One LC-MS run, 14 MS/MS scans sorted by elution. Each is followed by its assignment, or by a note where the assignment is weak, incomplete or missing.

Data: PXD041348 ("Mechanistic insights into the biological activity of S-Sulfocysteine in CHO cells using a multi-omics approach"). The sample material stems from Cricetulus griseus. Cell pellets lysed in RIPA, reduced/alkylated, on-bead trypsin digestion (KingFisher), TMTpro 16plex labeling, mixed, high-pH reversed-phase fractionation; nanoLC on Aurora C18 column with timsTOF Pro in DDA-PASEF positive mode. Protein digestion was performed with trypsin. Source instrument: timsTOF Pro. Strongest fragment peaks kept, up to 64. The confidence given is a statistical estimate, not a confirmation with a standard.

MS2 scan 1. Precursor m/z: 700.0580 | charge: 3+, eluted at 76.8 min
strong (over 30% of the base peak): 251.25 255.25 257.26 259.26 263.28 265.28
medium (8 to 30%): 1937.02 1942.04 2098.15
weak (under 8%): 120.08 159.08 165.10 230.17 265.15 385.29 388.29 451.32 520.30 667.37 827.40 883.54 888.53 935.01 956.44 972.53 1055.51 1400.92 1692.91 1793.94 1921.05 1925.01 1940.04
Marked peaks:
  120.08 immonium F
  451.32 y1
  520.30 b3
  667.37 b4
  827.40 b5
  956.44 b6
  1055.51 b7
  1692.91 y9
  2098.15 p
Peptide call: (tmtpro)-TGGFC(cam)EVC(cam)K(tmtpro)K(tmtpro) (very likely)

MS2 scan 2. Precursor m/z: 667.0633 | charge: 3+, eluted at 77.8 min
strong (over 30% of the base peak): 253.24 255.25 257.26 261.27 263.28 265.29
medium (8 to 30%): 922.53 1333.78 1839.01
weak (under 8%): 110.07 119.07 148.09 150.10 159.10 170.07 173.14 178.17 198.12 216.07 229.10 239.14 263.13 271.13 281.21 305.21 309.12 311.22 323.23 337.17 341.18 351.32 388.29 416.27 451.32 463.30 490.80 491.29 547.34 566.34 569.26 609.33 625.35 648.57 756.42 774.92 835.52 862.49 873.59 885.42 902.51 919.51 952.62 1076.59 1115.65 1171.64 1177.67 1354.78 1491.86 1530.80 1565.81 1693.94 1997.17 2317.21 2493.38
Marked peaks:
  305.21 whole tag
  451.32 y1
  463.30 a1
  490.80 b3^2
  491.29 b1
  566.34 y2
  774.92 b9^2
  922.53 y6
  952.62 a3
  1076.59 y8
  1491.86 y9-NH3
Peptide call: (tmtpro)-WK(tmtpro)GPPASTDK(tmtpro) (very likely)

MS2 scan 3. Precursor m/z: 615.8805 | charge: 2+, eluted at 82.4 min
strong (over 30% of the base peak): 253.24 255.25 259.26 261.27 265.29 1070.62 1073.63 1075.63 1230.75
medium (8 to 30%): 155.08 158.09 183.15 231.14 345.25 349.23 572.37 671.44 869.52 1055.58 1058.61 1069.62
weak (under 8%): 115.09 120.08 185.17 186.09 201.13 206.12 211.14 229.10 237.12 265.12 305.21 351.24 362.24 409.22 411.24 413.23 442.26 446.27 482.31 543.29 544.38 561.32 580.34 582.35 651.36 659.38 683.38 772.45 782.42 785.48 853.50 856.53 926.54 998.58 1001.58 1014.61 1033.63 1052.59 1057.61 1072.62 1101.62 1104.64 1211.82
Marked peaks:
  158.09 y1-NH3
  305.21 whole tag
  362.24 b1
  446.27 y4
  543.29 y5-NH3
  544.38 a3
  572.37 b3
  659.38 y6
  671.44 b4
  785.48 b5
  856.53 b6
  869.52 y8
  926.54 b7-NH3
  1230.75 p
Peptide call: (tmtpro)-GPLVNASLR (very likely)

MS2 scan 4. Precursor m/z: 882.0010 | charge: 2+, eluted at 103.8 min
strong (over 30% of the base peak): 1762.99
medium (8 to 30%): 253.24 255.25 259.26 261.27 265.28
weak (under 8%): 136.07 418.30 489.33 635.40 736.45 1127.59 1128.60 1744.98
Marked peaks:
  418.30 b1
  489.33 b2
  635.40 y3
  736.45 y4
  1127.59 y9
  1128.60 b9
  1762.99 p
Peptide call: (tmtpro)-LAFGGGGYTPSK(tmtpro) (very likely)

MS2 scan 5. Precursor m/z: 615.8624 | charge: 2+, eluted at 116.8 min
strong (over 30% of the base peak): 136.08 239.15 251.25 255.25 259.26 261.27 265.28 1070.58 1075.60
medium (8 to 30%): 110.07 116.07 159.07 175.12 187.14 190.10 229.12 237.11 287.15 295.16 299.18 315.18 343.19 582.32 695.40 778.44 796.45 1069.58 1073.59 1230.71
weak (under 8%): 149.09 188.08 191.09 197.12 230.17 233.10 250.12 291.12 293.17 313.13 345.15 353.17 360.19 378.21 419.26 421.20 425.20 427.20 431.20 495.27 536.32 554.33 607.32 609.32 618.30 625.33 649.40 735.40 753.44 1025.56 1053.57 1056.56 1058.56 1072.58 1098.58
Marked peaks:
  136.08 immonium Y
  175.12 y1
  419.26 b1
  536.32 y4
  554.33 a2
  582.32 b2
  649.40 y5
  695.40 b3
  778.44 b4-H2O
  796.45 b4
  1230.71 p
Peptide call: (tmtpro)-NYLTIFR (very likely)

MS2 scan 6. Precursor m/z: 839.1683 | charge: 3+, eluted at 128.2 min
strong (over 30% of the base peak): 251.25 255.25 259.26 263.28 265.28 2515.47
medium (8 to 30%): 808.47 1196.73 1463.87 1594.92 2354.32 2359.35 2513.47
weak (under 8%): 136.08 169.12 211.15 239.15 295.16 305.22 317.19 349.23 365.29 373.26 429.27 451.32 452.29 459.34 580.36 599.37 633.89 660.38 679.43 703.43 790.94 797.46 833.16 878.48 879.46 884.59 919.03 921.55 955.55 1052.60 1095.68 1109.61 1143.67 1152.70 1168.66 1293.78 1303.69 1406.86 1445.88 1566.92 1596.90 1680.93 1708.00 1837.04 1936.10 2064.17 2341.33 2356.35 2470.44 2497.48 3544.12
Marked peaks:
  451.32 y1
  580.36 y2
  660.38 y9^2
  679.43 y3
  808.47 y4
  833.16 p-H2O^3
  884.59 b2
  919.03 b11^2
  921.55 y5
  1052.60 y6
  1095.68 b4
  1109.61 y7
  1196.73 b5
  1293.78 b6
  1406.86 b7
  1445.88 b8-H2O
  1463.87 b8
  1566.92 a9
  1594.92 b9
  1708.00 b10
  1837.04 b11
  1936.10 b12
  2064.17 y13
  2515.47 p
Peptide call: (tmtpro)-FK(tmtpro)PNTPIGMLEVEK(tmtpro) (near certain)

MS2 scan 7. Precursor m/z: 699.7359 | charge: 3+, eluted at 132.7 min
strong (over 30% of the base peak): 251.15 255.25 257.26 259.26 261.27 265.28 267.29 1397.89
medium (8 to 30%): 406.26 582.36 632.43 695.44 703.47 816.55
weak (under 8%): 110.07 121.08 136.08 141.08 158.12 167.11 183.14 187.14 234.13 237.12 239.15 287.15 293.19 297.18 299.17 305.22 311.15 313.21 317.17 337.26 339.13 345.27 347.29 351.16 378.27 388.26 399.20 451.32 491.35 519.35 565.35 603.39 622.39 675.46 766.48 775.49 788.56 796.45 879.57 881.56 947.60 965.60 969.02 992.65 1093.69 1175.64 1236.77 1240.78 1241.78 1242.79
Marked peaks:
  110.07 immonium H
  305.22 whole tag
  388.26 y4^2
  451.32 y1
  565.35 y2
  775.49 y4
  796.45 b5
  1175.64 b8
Peptide call: (tmtpro)-SFLSGLHEFPLNK(tmtpro) (very likely)

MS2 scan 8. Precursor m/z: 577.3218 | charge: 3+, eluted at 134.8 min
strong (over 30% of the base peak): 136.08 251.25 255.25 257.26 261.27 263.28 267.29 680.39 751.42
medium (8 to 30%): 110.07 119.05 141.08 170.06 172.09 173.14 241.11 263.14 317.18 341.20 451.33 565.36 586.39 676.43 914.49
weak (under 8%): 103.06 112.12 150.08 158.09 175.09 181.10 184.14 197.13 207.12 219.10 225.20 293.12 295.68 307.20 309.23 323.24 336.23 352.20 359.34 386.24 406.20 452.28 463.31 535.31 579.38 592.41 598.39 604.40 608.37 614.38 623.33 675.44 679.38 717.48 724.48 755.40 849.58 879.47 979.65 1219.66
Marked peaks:
  136.08 immonium Y
  451.33 y1
  452.28 b1
  565.36 b2
  614.38 y2
  680.39 b3
  751.42 b4
  914.49 b5
Peptide call: (tmtpro)-FLDAYAMYK(tmtpro) (near certain)

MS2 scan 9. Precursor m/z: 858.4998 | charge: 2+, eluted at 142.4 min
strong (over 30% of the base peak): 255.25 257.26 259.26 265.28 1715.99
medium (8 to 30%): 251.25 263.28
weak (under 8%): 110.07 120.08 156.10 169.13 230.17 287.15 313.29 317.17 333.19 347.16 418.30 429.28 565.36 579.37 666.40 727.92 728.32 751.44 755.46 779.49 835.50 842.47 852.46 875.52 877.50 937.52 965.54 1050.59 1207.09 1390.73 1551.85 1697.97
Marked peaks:
  120.08 immonium F
  418.30 b1
  565.36 b2
  579.37 y2
  666.40 y3
  751.44 b3
  779.49 y4
  877.50 y5-NH3
  937.52 b5
  965.54 y6
  1050.59 b6
  1715.99 p
Peptide call: (tmtpro)-LFWADLSQK(tmtpro) (very likely)

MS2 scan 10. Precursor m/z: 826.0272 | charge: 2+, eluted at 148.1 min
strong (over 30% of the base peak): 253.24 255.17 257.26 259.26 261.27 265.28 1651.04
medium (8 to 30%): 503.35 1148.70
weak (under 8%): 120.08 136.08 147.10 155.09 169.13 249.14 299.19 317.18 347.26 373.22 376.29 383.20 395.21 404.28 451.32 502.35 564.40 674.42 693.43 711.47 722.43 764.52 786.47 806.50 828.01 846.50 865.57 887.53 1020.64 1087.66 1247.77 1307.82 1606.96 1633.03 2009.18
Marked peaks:
  376.29 a1
  404.28 b1
  451.32 y1
  503.35 b2
  564.40 y2
  764.52 y4
  786.47 b4
  865.57 y5
  887.53 b5
  1087.66 b7
  1148.70 y7
  1247.77 y8
  1651.04 p
Peptide call: (tmtpro)-VVPWTSILK(tmtpro) (very likely)

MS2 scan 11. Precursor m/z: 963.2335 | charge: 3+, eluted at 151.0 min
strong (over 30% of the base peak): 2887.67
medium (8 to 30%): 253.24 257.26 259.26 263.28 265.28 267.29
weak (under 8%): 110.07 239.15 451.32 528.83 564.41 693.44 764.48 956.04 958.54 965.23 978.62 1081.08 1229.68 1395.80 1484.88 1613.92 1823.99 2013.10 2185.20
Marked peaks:
  451.32 y1
  693.44 y3
  764.48 y4
  978.62 y6
  1484.88 b7
  1613.92 b8
  2887.67 p
Peptide call: (tmtpro)-LC(cam)FLDK(tmtpro)VEPQATIAEIK(tmtpro) (very likely)

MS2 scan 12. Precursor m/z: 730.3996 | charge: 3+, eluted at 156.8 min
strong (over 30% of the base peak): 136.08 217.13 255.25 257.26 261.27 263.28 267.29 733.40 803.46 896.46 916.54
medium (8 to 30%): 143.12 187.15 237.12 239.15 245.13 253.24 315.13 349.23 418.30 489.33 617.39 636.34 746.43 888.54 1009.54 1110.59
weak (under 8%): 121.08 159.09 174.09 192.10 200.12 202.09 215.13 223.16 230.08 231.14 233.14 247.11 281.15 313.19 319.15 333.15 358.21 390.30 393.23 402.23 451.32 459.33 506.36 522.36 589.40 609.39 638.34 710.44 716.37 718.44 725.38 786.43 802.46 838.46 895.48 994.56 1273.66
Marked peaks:
  136.08 immonium Y
  217.13 PF-CO internal
  245.13 PF internal
  315.13 QEG internal
  358.21 PFI internal
  390.30 a1
  418.30 b1
  489.33 b2
  589.40 a3
  617.39 b3
  636.34 y5
  716.37 y6-NH3
  718.44 a4
  733.40 y6
  746.43 b4
  786.43 b5-NH3
  803.46 b5
  888.54 a6
  896.46 y7
  916.54 b6
  1009.54 y8
  1110.59 y9
  1273.66 y10
Peptide call: (tmtpro)-LAQEGIYTLYPFINSR (near certain)

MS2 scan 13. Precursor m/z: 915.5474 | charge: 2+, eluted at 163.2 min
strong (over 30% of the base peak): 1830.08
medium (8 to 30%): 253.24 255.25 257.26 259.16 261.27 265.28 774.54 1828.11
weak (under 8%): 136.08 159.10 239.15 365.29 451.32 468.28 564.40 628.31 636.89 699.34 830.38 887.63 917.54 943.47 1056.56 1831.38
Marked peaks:
  136.08 immonium Y
  451.32 y1
  468.28 b1
  564.40 y2
  628.31 b2
  699.34 b3
  774.54 y4
  830.38 b4
  887.63 y5
  943.47 b5
  1056.56 b6
  1830.08 p
Peptide call: (tmtpro)-YC(cam)AMLLPLLK(tmtpro) (very likely)

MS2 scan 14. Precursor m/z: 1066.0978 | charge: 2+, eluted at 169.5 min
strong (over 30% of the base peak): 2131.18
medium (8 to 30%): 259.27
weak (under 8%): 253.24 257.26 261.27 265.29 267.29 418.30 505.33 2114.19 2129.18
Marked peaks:
  418.30 b1
  505.33 b2
  2131.18 p
Peptide call: (tmtpro)-LSPLTANLMNLLAENGR (toss-up)